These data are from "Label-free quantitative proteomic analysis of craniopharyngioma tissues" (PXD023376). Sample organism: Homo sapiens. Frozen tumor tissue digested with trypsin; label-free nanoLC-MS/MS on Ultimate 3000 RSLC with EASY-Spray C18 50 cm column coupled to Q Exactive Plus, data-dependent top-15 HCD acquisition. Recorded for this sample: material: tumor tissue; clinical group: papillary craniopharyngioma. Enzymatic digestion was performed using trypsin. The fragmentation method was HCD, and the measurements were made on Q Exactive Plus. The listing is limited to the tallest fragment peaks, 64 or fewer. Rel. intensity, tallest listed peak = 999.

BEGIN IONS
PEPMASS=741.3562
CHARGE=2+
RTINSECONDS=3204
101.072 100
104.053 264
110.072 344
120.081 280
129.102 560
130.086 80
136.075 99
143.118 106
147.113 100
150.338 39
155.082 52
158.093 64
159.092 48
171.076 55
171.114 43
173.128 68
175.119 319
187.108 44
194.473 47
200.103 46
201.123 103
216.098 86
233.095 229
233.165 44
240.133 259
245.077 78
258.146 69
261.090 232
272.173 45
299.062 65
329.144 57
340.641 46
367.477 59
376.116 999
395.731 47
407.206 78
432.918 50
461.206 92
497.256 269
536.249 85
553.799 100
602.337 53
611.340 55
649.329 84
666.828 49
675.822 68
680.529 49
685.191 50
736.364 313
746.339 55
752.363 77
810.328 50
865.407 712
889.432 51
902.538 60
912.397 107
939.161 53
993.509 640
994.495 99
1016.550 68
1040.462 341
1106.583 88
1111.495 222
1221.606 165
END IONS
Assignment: MEDIKESIETMR
Estimated confidence: confident
Mass error: +5.2 ppm | Backbone bonds with an ion: 9 of 11 | Protein match: Transmembrane emp24 domain-containing protein 1 (TMED1, Q13445) | Residues: 151-162 | Organism: Homo sapiens | Measured neutral mass: 1480.698 Da
Fragment assignments: 376.12 b3 | 865.41 y7 | 993.51 y8 | 175.12 y1 | 736.36 y6 | 497.26 y8 2+ | 104.05 imm M | 240.13 KE-H2O internal | 261.09 b2 | 233.10 a2 | 1221.61 y10 | 201.12 SI internal | 553.80 y9 2+ | 1106.58 y9 | 536.25 y4 | 649.33 y5 | 407.21 y3 | 245.08 ED internal | 258.15 KE internal | 173.13 SI-CO internal | 158.09 y1-NH3 | 746.34 b6 | 666.83 y11-H2O 2+